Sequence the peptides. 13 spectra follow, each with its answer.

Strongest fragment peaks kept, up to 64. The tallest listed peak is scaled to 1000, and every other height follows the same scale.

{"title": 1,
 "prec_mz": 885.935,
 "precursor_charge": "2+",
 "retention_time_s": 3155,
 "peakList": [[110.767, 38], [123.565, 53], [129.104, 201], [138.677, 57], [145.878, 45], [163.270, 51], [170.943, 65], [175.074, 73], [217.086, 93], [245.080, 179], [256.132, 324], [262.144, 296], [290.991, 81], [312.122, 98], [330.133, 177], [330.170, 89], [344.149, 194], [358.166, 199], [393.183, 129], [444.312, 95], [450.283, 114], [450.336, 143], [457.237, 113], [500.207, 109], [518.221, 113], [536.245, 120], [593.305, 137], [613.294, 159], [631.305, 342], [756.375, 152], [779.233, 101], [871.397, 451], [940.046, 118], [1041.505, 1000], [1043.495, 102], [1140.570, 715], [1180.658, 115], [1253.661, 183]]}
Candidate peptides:
* SSVDELVGIDYSLMKD: very high, 99%
Modifications: none | Chemical formula: C76H123N17O29S | Calculated mass: 1769.8393 Da | From protein: Phospholipid transfer protein (PLTP, P55058) | Residues: 207-222 | Order taken from the database: V3-E5, G8-I9, S12-L13, K15-D16
Fragment matches: 175.074 (b2), 217.086 (int. DE-CO), 245.080 (int. DE), 256.132 (b3-H2O), 262.144 (y2), 344.149 (int. VDE), 358.166 (int. DEL), 393.183 (y3), 457.237 (int. VDEL), 500.207 (b5-H2O), 518.221 (b5), 593.305 (y5), 613.294 (b6-H2O), 631.305 (b6), 756.375 (y6), 871.397 (y7), 1041.505 (y9), 1140.570 (y10), 1253.661 (y11)

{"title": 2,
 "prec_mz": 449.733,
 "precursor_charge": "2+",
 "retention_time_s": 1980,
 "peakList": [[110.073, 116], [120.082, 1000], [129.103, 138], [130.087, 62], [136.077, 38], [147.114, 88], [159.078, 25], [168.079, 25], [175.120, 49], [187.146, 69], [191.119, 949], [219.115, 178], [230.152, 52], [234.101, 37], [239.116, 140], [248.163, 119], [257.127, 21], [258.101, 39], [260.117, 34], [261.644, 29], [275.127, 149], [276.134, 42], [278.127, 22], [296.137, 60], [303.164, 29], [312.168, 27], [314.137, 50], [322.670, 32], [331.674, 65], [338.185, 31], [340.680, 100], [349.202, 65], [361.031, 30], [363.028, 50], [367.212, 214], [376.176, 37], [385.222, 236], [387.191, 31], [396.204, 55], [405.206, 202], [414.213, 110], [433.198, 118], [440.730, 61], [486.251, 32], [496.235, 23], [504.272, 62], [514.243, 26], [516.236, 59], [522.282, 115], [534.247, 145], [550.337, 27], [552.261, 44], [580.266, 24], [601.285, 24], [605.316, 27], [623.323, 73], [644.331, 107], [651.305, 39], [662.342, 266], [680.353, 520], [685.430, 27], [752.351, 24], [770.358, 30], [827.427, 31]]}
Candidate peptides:
* AFGTHHTK: very high, 99%
Modifications: none | Chemical formula: C40H59N13O11 | Calculated mass: 897.4457 Da | From protein: Tyrosyl-DNA phosphodiesterase 1 (TDP1, Q9NUW8) | Residues: 258-265 | Order taken from the database: none
Fragment matches: 110.073 (imm H), 120.082 (imm F), 129.103 (y1-H2O), 130.087 (y1-NH3), 147.114 (y1), 159.078 (int. GT), 191.119 (a2), 219.115 (b2), 230.152 (y2-H2O), 239.116 (int. TH), 248.163 (y2), 261.644 (y4²⁺), 275.127 (int. HH), 276.134 (b3), 278.127 (int. GTH-H2O), 296.137 (int. GTH), 303.164 (y5-H2O²⁺), 312.168 (y5²⁺), 331.674 (y6-H2O²⁺), 340.680 (y6²⁺), 367.212 (y3-H2O), 376.176 (int. THH), 385.222 (y3), 405.206 (y7-H2O²⁺), 414.213 (y7²⁺), 433.198 (int. GTHH), 440.730 (precursor-H2O²⁺), 486.251 (a5), 496.235 (b5-H2O), 504.272 (y4-H2O), 514.243 (b5), 522.282 (y4), 605.316 (y5-H2O), 651.305 (b6), 662.342 (y6-H2O), 680.353 (y6), 752.351 (b7), 827.427 (y7)

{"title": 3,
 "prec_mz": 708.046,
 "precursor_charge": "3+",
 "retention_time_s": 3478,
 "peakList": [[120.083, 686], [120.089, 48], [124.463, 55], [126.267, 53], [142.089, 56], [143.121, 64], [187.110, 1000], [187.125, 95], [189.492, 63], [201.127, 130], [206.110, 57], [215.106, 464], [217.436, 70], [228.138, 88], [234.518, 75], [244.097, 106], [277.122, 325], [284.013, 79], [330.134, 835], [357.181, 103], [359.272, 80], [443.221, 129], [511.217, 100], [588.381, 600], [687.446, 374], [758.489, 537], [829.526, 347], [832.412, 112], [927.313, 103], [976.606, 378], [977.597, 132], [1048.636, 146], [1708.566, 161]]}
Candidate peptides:
* DVDIFEINEAFAAVSAAIVK: high, 90%
Modifications: none | Chemical formula: C97H152N22O31 | Calculated mass: 2121.0994 Da | From protein: Acetyl-CoA acetyltransferase, cytosolic (ACAT2, Q9BWD1) | Residues: 314-333 | Order taken from the database: D1-V2, F5-A10, S15-A17, I18-K20
Fragment matches: 120.083 (imm F), 187.110 (a2), 215.106 (b2), 228.138 (int. IN), 244.097 (int. NE), 277.122 (int. FE), 330.134 (b3), 357.181 (int. EIN), 359.272 (y3), 443.221 (b4), 588.381 (y6), 687.446 (y7), 758.489 (y8), 829.526 (y9), 976.606 (y10)

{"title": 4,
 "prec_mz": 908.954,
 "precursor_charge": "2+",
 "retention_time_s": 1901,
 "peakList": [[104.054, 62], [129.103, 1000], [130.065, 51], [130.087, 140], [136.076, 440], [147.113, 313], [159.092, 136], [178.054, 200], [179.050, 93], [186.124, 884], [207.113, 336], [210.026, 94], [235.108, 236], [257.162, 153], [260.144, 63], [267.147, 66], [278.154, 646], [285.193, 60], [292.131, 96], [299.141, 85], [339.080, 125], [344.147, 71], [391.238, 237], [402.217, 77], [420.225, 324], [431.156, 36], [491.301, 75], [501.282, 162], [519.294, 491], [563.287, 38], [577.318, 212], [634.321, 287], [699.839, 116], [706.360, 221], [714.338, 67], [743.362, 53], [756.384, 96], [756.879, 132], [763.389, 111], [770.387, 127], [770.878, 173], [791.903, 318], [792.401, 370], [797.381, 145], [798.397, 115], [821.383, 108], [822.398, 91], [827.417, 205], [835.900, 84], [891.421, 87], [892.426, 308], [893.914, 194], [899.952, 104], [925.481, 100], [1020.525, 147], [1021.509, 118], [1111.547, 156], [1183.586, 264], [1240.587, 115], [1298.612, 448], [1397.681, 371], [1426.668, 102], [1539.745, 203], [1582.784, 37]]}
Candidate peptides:
* YAGKVDYKAN[Deamidated]EWLMK: very high, 99%
Modifications: deamidation on N10 | Chemical formula: C84H125N19O24S | Calculated mass: 1815.8866 Da | From protein: Myosin-14 (MYH14, Q7Z406) | Residues: 599-613 | Order taken from the database: none
Fragment matches: 104.054 (imm M), 129.103 (y1-H2O), 130.087 (y1-NH3), 136.076 (imm Y), 147.113 (y1), 159.092 (imm W), 186.124 (int. GK), 207.113 (a2), 235.108 (b2), 257.162 (int. AGK), 260.144 (y2-H2O), 278.154 (y2), 285.193 (int. GKV), 292.131 (b3), 391.238 (y3), 402.217 (b4-H2O), 420.225 (b4), 431.156 (int. N[Deamidated]EW), 491.301 (a5), 501.282 (b5-H2O), 519.294 (b5), 577.318 (y4), 634.321 (b6), 706.360 (y5), 763.389 (y12²⁺), 791.903 (y13²⁺), 792.401 (y13²⁺ isotope), 797.381 (b7), 821.383 (y6), 827.417 (y14²⁺), 835.900 (b14²⁺), 892.426 (y7), 899.952 (precursor-H2O²⁺), 925.481 (b8), 1020.525 (y8), 1111.547 (b10), 1183.586 (y9), 1240.587 (b11), 1298.612 (y10), 1397.681 (y11), 1426.668 (b12), 1539.745 (b13), 1582.784 (y13)

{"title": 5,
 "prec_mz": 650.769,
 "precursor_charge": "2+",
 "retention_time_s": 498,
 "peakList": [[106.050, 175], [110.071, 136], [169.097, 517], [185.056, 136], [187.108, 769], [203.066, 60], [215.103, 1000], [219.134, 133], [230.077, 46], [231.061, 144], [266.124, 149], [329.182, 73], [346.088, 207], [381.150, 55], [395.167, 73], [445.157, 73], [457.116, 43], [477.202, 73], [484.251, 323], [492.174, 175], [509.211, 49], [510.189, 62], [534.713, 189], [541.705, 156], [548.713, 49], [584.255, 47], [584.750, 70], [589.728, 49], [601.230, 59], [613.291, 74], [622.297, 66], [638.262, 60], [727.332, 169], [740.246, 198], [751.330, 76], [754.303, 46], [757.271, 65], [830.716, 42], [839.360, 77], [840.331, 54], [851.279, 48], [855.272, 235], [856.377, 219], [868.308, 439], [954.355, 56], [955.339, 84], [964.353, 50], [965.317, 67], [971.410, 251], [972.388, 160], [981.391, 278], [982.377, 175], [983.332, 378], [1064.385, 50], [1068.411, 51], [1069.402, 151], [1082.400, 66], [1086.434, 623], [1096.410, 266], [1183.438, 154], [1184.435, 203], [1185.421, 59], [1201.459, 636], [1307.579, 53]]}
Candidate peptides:
* VDN[Deamidated]DENEHQLS: very high, 99%
Modifications: deamidation on N3 | Chemical formula: C51H77N15O25 | Calculated mass: 1299.5215 Da | From protein: Nucleophosmin (NPM1, P06748) | Residues: 33-43 | Order taken from the database: H8-Q9
Fragment matches: 106.050 (y1), 110.071 (imm H), 187.108 (a2), 203.066 (int. DN[Deamidated]-CO), 215.103 (b2), 219.134 (y2), 231.061 (int. DN[Deamidated]), 266.124 (int. HQ), 329.182 (y3-H2O), 346.088 (int. DN[Deamidated]D), 381.150 (int. NEH), 395.167 (int. EHQ), 445.157 (b4), 477.202 (y8-H2O²⁺), 484.251 (y4), 509.211 (int. NEHQ), 534.713 (y9-H2O²⁺), 541.705 (b9²⁺), 589.728 (b10-NH3²⁺), 601.230 (y10²⁺), 613.291 (y5), 727.332 (y6), 839.360 (y7-NH3), 856.377 (y7), 971.410 (y8), 1064.385 (b9-H2O), 1068.411 (y9-H2O), 1069.402 (y9-NH3), 1082.400 (b9), 1086.434 (y9), 1183.438 (y10-H2O), 1184.435 (y10-NH3), 1201.459 (y10)

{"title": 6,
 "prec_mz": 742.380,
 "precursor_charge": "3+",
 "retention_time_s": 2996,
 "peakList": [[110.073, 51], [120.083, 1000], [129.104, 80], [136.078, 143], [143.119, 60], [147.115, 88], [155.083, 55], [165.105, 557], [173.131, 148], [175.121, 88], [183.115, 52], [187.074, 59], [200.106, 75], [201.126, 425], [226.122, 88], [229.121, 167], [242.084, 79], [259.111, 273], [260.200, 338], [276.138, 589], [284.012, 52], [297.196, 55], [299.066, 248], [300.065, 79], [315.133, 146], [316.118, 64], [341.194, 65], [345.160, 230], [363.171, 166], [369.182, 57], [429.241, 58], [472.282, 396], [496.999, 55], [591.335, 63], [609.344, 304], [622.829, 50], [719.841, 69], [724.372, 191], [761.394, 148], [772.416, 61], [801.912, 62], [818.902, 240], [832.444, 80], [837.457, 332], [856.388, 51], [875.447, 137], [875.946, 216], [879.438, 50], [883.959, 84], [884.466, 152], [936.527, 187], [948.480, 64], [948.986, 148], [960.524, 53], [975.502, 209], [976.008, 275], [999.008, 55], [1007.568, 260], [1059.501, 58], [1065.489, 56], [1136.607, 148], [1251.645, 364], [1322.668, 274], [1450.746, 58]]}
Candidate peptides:
* FQSLLDAQADEAVLDHPDLK: very high, 99%
Modifications: none | Chemical formula: C98H153N25O34 | Calculated mass: 2224.1012 Da | From protein: COMM domain-containing protein 3 (COMMD3, Q9UBI1) | Residues: 33-52 | Order taken from the database: F1-Q2, P17-D18
Fragment matches: 110.073 (imm H), 120.083 (imm F), 129.104 (y1-H2O), 147.115 (y1), 173.131 (int. SL-CO), 183.115 (int. SL-H2O), 187.074 (int. DA), 200.106 (int. AQ), 201.126 (int. SL), 229.121 (int. LD), 259.111 (b2-NH3), 260.200 (y2), 276.138 (b2), 315.133 (int. DAQ), 316.118 (int. ADE), 345.160 (b3-H2O), 363.171 (b3), 429.241 (int. SLLD), 472.282 (y4), 591.335 (y5-H2O), 609.344 (y5), 724.372 (y6), 761.394 (y14²⁺), 818.902 (y15²⁺), 837.457 (y7), 875.447 (y16²⁺), 875.946 (y16²⁺ isotope), 936.527 (y8), 975.502 (y18²⁺), 976.008 (y18²⁺ isotope), 1007.568 (y9), 1136.607 (y10), 1251.645 (y11), 1322.668 (y12), 1450.746 (y13)

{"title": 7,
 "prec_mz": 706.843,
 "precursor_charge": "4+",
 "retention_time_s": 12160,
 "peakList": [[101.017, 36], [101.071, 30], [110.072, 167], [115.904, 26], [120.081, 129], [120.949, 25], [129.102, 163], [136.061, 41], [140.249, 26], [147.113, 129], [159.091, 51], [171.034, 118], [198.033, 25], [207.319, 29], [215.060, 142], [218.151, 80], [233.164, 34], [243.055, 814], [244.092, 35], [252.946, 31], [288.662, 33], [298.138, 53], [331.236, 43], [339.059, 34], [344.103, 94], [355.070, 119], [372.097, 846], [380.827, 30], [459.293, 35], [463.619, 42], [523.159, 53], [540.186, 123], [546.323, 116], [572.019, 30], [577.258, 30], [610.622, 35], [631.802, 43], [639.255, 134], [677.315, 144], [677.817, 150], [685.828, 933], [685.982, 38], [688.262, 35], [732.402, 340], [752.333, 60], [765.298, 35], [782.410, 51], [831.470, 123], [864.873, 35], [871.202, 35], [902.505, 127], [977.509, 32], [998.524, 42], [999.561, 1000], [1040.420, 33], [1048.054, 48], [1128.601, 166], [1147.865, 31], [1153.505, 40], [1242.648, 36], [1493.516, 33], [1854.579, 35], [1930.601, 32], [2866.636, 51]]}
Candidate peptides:
* GNLDRAYEFAERC[Carbamidomethyl]NEPAVWSQLAK: high, 90%
Modifications: carbamidomethylation on C13 | Chemical formula: C123H186N36O39S | Calculated mass: 2823.3399 Da | From protein: Clathrin heavy chain 1 (CLTC, Q00610) | Residues: 1090-1113 | Order taken from the database: G1-C13
Fragment matches: 101.071 (imm Q), 120.081 (imm F), 129.102 (y1-H2O), 147.113 (y1), 159.091 (imm W), 218.151 (y2), 298.138 (int. EPA), 331.236 (y3), 459.293 (y4), 546.323 (y5), 732.402 (y6), 831.470 (y7), 902.505 (y8), 999.561 (y9), 1128.601 (y10), 1242.648 (y11)

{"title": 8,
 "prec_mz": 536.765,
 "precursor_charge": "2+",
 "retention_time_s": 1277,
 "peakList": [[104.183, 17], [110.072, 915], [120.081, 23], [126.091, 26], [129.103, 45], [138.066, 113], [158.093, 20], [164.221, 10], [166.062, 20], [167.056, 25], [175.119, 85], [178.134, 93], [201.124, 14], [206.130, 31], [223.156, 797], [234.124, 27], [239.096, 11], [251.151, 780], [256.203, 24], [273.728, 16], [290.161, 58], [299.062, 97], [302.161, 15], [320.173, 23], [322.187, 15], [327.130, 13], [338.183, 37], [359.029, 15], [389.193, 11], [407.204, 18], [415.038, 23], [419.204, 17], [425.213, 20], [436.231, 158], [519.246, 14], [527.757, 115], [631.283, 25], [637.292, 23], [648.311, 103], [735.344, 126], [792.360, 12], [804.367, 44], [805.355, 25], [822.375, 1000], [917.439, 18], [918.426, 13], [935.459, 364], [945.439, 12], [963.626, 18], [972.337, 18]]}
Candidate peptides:
* HLSSPDNFR: very high, 99%
Modifications: none | Chemical formula: C46H69N15O15 | Calculated mass: 1071.5098 Da | From protein: Unconventional myosin-VI (MYO6, Q9UM54) | Residues: 264-272 | Order taken from the database: P5-D6
Fragment matches: 110.072 (imm H), 120.081 (imm F), 158.093 (y1-NH3), 175.119 (y1), 201.124 (int. LS), 223.156 (a2), 251.151 (b2), 320.173 (b3-H2O), 322.187 (y2), 327.130 (int. PDN), 338.183 (b3), 407.204 (b4-H2O), 419.204 (y3-NH3), 425.213 (b4), 436.231 (y3), 527.757 (precursor-H2O²⁺), 631.283 (y5-NH3), 637.292 (b6), 648.311 (y5), 735.344 (y6), 804.367 (y7-H2O), 805.355 (y7-NH3), 822.375 (y7), 918.426 (y8-NH3), 935.459 (y8)

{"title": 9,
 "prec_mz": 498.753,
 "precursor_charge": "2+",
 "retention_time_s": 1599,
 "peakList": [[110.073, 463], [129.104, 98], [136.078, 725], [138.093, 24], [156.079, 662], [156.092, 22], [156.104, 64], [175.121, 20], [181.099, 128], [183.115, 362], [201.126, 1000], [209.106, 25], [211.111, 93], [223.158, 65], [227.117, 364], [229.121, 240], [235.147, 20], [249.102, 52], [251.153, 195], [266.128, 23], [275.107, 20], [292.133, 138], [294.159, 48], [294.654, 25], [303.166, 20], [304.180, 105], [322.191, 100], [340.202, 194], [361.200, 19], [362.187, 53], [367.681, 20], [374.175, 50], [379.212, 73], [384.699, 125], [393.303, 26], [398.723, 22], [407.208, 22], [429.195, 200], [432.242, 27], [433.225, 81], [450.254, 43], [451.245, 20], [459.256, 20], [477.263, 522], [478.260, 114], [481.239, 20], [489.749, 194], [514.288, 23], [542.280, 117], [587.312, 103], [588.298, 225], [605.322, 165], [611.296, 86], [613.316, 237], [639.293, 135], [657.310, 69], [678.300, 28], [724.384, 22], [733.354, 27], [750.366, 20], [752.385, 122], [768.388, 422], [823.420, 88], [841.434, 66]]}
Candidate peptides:
* EVYQHLAH: very high, 99%
Modifications: none | Chemical formula: C45H65N13O13 | Calculated mass: 995.4825 Da | From protein: E3 ubiquitin-protein ligase UBR2 (UBR2, Q8IWV8) | Residues: 37-44 | Order taken from the database: E1-V2
Fragment matches: 110.073 (imm H), 136.078 (imm Y), 156.079 (y1), 201.126 (a2), 209.106 (y2-H2O), 211.111 (b2-H2O), 223.158 (int. HL-CO), 227.117 (y2), 229.121 (b2), 251.153 (int. HL), 266.128 (int. QH), 292.133 (int. YQ), 294.654 (y5-NH3²⁺), 303.166 (y5²⁺), 322.191 (y3-H2O), 340.202 (y3), 374.175 (b3-H2O), 379.212 (int. QHL), 384.699 (y6²⁺), 429.195 (int. YQH), 450.254 (int. QHLA), 459.256 (y4-H2O), 477.263 (y4), 489.749 (precursor-H2O²⁺), 542.280 (int. YQHL), 588.298 (y5-NH3), 605.322 (y5), 639.293 (b5-H2O), 657.310 (b5), 752.385 (b6-H2O), 768.388 (y6), 823.420 (b7-H2O), 841.434 (b7)

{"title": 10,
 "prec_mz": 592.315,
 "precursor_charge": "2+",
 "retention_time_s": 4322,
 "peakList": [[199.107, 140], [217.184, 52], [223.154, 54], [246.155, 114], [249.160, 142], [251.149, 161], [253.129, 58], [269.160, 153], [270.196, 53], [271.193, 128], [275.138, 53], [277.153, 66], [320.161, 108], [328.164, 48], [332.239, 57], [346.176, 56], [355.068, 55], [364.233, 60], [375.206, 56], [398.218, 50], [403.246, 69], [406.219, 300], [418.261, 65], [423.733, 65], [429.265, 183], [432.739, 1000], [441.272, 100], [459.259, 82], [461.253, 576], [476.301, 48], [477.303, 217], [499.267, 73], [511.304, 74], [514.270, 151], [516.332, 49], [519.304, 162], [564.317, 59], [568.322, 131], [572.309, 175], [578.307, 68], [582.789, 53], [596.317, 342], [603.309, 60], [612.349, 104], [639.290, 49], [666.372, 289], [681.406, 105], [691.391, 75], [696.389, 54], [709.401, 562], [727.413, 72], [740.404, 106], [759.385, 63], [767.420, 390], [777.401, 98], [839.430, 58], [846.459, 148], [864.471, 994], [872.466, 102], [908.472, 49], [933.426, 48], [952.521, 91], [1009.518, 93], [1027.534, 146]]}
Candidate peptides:
* [Carbamyl]-IYPTFLHLH: very high, 99%
Modifications: carbamylation on the N-terminus | Chemical formula: C58H82N14O13 | Calculated mass: 1182.6186 Da | From protein: FACT complex subunit SSRP1 (SSRP1, Q08945) | Residues: 218-226 | Order taken from the database: L8-H9
Fragment matches: 199.107 (int. PT), 251.149 (y2-H2O), 269.160 (y2), 320.161 (b2), 328.164 (int. PTF-H2O), 346.176 (int. PTF), 364.233 (int. LHL), 375.206 (y6-H2O²⁺), 398.218 (int. FLH), 406.219 (y3), 423.733 (y7-H2O²⁺), 432.739 (y7²⁺), 459.259 (int. PTFL), 499.267 (int. TFLH), 511.304 (int. FLHL), 514.270 (y8²⁺), 519.304 (y4), 596.317 (int. PTFLH), 666.372 (y5), 709.401 (int. PTFLHL), 767.420 (y6), 846.459 (y7-H2O), 864.471 (y7), 1009.518 (y8-H2O), 1027.534 (y8)

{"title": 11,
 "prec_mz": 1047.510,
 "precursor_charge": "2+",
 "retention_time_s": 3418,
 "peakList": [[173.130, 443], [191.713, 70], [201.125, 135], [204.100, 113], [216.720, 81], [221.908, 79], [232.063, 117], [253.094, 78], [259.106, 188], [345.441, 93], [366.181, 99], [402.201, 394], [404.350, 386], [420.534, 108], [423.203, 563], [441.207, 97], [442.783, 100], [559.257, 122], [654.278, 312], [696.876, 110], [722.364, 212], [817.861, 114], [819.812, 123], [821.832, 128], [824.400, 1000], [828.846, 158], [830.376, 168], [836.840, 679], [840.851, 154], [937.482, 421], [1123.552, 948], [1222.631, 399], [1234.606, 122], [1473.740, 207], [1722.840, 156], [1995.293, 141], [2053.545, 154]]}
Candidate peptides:
* SIGNSYSYVWIGLHDPTQG: very high, 99%
Modifications: none | Chemical formula: C95H136N24O30 | Calculated mass: 2092.9854 Da | From protein: Regenerating islet-derived protein 3-alpha (REG3A, Q06141) | Residues: 94-112 | Order taken from the database: S1-I2, G3-N4, S5-Y8, G12-L13, H14-D15, P16-T17, Q18-G19
Fragment matches: 173.130 (a2), 201.125 (b2), 204.100 (y2), 253.094 (int. HD), 259.106 (int. GNS), 366.181 (int. LHD), 402.201 (y4), 423.203 (int. GLHD), 441.207 (b5-H2O), 654.278 (y6), 824.400 (y8), 937.482 (y9), 1123.552 (y10), 1222.631 (y11), 1722.840 (y15)

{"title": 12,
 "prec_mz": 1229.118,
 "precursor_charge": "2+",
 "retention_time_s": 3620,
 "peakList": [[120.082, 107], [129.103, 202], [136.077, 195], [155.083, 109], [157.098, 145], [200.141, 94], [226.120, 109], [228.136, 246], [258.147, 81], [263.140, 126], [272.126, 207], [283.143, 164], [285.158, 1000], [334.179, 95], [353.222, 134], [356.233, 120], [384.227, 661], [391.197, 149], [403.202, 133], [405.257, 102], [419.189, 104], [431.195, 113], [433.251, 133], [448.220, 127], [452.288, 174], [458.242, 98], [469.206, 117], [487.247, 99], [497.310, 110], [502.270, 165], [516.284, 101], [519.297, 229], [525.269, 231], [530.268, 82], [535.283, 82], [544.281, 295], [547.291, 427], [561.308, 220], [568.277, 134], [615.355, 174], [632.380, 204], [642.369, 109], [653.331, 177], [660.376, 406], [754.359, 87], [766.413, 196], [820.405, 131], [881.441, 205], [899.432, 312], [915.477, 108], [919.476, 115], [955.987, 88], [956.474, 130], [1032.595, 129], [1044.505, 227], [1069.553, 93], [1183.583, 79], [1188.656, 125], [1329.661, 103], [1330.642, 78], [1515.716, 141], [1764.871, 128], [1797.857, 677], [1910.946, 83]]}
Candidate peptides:
* GVQVYLPGQGEVWYDIQSYQK: very high, 99%
Modifications: none | Chemical formula: C114H165N27O34 | Calculated mass: 2456.2012 Da | From protein: Neutral alpha-glucosidase AB (GANAB, Q14697) | Residues: 764-784 | Order taken from the database: G1-V2, P7-Q9, G10-E11, V12-W13, S18-K21
Fragment matches: 129.103 (a2), 136.077 (imm Y), 155.083 (int. PG), 157.098 (b2), 200.141 (int. VQ-CO), 228.136 (int. VQ), 258.147 (y2-NH3), 263.140 (int. VY), 283.143 (int. PGQ), 285.158 (b3), 356.233 (a4), 384.227 (b4), 391.197 (int. QVY), 469.206 (int. PGQGE), 519.297 (a5), 525.269 (y4), 530.268 (b5-NH3), 547.291 (b5), 568.277 (int. PGQGEV), 632.380 (a6), 642.369 (b6-H2O), 653.331 (y5), 660.376 (b6), 766.413 (y6), 881.441 (y7), 899.432 (y15²⁺), 1044.505 (y8), 1329.661 (y10), 1515.716 (y12), 1797.857 (y15), 1910.946 (y16)

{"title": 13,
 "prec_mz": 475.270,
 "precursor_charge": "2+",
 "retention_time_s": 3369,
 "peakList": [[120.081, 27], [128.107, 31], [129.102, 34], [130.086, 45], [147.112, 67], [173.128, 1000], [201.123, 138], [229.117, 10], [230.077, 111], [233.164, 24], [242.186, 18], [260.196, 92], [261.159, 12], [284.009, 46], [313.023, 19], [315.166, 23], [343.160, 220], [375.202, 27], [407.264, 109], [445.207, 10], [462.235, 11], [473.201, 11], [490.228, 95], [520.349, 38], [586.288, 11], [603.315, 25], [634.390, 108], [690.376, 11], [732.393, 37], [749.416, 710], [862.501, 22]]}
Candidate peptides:
* SLDNLFLK: very high, 99%
Modifications: none | Chemical formula: C44H72N10O13 | Calculated mass: 948.5280 Da | From protein: RING finger and SPRY domain-containing protein 1 (RSPRY1, Q96DX4) | Residues: 296-303 | Order taken from the database: none
Fragment matches: 120.081 (imm F), 129.102 (y1-H2O), 130.086 (y1-NH3), 147.112 (y1), 173.128 (a2), 201.123 (b2), 229.117 (int. LD), 230.077 (int. DN), 233.164 (int. LF-CO), 242.186 (y2-H2O), 260.196 (y2), 261.159 (int. LF), 343.160 (int. LDN), 375.202 (int. NLF), 407.264 (y3), 490.228 (int. DNLF), 520.349 (y4), 634.390 (y5), 732.393 (y6-NH3), 749.416 (y6), 862.501 (y7)

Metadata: The sample derives from Homo sapiens. Note that fragmentation was by HCD.